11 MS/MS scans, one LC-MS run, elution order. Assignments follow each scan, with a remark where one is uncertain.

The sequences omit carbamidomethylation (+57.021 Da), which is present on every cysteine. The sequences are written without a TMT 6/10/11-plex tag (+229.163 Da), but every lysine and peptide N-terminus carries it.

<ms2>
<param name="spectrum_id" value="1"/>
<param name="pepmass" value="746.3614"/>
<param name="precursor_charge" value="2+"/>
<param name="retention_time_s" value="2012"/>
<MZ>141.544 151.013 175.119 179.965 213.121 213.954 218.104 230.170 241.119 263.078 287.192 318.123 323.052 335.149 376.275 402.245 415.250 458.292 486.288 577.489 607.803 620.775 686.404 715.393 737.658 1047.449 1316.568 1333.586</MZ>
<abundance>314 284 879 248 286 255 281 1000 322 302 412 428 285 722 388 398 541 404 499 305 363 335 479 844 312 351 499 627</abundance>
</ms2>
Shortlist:
1. GQATQAQNECR (good, 90%)
Mods: only the fixed ones
Elemental formula: C55[13C]4H99N20[15N]O22S
Monoisotopic mass: 1490.7099 Da
Error: -1.1 ppm
Cleavages seen: 6 of 10
Protein: Centriolin (CNTRL, Q7Z7A1)
Neutral mass: 1490.708 Da
Order taken from the database: T4-Q5, A6-E9
Fragment matches: 175.12 -> y1 | 230.17 -> whole tag | 287.19 -> b1 | 318.12 -> y2-NH3 | 335.15 -> y2 | 415.25 -> b2 | 458.29 -> a3 | 486.29 -> b3 | 715.39 -> b5

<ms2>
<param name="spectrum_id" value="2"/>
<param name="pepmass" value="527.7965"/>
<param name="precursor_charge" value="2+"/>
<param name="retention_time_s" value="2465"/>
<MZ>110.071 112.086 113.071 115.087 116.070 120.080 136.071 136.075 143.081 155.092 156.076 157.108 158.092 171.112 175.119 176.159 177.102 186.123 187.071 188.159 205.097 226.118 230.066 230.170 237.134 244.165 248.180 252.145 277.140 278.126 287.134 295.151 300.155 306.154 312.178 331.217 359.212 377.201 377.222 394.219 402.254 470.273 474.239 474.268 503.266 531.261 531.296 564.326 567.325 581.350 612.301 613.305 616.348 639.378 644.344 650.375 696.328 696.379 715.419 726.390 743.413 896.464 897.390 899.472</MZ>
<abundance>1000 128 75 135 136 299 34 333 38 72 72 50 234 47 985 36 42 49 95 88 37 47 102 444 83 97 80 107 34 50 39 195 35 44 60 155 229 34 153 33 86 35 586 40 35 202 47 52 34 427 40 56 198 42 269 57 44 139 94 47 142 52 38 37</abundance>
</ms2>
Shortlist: no reliable match
Neutral mass: 1053.578 Da

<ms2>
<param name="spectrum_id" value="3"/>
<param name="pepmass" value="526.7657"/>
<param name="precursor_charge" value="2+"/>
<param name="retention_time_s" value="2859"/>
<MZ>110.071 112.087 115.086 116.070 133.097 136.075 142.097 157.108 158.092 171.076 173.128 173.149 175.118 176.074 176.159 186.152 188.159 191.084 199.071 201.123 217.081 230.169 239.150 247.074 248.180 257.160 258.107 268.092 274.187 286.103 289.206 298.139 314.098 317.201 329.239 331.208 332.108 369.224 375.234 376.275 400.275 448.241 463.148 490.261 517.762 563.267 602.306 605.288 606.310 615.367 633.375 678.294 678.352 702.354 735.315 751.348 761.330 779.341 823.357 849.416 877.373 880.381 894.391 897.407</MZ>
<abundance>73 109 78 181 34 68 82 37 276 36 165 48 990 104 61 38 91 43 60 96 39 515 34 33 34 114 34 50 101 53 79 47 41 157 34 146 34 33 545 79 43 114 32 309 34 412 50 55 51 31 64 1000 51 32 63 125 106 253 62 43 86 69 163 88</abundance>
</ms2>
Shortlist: no confident match
Neutral mass: 1051.517 Da

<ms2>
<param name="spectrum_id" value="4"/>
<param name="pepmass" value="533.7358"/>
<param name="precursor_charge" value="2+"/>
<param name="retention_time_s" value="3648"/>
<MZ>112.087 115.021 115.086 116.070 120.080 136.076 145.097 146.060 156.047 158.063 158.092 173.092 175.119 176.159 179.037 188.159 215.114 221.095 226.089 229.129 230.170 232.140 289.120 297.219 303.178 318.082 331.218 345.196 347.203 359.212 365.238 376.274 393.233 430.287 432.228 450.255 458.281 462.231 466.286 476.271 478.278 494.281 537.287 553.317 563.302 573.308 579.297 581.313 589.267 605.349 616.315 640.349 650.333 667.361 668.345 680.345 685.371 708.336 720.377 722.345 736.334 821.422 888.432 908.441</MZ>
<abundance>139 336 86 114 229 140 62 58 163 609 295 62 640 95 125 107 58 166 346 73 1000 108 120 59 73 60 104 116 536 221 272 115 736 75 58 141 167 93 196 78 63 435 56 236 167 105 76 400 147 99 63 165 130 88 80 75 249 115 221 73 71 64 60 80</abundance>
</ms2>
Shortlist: unassigned
Neutral mass: 1065.457 Da

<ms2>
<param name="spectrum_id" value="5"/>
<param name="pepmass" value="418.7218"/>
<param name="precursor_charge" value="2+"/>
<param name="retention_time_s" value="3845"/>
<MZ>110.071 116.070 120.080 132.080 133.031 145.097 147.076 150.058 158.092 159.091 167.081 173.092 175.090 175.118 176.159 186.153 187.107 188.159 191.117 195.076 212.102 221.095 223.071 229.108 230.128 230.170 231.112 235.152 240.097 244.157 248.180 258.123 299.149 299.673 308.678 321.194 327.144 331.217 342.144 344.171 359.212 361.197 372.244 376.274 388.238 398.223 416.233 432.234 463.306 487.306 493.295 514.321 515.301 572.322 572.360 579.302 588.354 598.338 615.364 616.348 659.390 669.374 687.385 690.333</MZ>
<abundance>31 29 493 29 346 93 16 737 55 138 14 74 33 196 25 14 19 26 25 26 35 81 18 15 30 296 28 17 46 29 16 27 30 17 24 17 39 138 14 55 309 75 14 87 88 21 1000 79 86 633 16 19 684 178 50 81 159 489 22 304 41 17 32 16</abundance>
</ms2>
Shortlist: no peptide assigned
Neutral mass: 835.429 Da

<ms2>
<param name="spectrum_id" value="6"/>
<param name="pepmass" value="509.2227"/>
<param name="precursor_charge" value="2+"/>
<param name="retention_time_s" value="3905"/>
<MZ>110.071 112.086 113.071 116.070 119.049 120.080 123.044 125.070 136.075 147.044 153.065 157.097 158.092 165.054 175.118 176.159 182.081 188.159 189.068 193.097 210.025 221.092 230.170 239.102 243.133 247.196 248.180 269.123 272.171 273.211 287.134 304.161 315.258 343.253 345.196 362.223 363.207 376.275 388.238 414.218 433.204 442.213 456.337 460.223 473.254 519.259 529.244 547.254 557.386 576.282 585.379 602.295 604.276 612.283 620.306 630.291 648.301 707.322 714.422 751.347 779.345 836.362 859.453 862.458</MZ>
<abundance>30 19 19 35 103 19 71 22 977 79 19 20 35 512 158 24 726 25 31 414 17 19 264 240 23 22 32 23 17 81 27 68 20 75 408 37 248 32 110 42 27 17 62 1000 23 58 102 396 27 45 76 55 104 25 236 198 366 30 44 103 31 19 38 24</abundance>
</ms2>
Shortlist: no peptide assigned
Neutral mass: 1016.431 Da

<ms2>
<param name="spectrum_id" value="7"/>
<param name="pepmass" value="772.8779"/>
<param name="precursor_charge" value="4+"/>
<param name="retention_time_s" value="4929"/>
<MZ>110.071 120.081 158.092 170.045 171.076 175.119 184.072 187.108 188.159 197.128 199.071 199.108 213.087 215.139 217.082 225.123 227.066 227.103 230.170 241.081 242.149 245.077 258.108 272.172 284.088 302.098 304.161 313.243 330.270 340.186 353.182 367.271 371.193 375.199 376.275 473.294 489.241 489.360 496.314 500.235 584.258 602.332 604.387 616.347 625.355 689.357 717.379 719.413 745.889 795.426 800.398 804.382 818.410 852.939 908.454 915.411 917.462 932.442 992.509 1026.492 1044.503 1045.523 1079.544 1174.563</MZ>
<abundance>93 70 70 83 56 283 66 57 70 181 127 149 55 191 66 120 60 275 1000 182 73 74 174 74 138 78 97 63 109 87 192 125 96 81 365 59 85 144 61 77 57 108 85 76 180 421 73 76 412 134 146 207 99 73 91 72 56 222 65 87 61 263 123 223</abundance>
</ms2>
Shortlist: none found
Neutral mass: 3087.482 Da

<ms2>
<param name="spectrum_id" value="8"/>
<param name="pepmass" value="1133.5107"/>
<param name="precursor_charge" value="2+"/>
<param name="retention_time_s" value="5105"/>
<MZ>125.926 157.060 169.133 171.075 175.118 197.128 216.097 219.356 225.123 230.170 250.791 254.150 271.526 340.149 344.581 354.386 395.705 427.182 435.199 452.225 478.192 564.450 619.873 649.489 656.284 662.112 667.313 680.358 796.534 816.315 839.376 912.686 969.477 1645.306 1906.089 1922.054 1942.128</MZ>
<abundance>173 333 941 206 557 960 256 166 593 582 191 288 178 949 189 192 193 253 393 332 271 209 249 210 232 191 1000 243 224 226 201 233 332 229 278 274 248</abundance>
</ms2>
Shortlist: unassigned
Neutral mass: 2265.007 Da

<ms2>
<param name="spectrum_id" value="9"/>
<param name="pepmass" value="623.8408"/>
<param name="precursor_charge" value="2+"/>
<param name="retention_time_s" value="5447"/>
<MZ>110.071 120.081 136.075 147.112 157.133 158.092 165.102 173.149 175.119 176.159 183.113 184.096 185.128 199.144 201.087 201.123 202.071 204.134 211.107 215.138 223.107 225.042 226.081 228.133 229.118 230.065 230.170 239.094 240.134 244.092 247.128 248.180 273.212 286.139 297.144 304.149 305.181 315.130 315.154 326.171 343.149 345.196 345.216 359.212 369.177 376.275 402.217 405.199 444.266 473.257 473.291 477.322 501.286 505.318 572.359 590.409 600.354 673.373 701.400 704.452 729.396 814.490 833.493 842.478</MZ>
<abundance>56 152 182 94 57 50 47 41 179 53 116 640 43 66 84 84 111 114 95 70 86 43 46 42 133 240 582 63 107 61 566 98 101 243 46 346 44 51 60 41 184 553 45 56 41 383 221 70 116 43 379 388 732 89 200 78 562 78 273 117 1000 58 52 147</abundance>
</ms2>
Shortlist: unknown
Neutral mass: 1245.667 Da

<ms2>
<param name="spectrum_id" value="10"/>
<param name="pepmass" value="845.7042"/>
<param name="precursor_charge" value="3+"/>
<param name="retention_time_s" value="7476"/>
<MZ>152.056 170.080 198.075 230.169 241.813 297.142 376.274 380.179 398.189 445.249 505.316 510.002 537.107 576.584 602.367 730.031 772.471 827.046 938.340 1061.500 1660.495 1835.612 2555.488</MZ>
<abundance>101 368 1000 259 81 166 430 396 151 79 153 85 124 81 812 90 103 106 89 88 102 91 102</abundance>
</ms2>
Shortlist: no peptide assigned
Neutral mass: 2534.091 Da

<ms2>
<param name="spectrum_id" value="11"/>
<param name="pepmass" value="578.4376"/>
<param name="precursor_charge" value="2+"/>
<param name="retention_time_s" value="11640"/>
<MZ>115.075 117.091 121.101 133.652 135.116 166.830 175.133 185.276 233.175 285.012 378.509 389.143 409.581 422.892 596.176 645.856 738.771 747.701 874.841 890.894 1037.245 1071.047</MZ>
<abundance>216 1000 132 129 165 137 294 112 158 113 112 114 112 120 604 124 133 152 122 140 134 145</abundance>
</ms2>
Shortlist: unassigned
Neutral mass: 1154.861 Da

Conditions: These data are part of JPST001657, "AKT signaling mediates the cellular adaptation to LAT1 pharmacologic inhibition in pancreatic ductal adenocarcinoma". In terms of species, the sample is from Homo sapiens. Conditions of this sample: strain: MIA PaCa-2; material: cells. Digestion of the proteins employed trypsin. The instrument in this experiment was Q Exactive.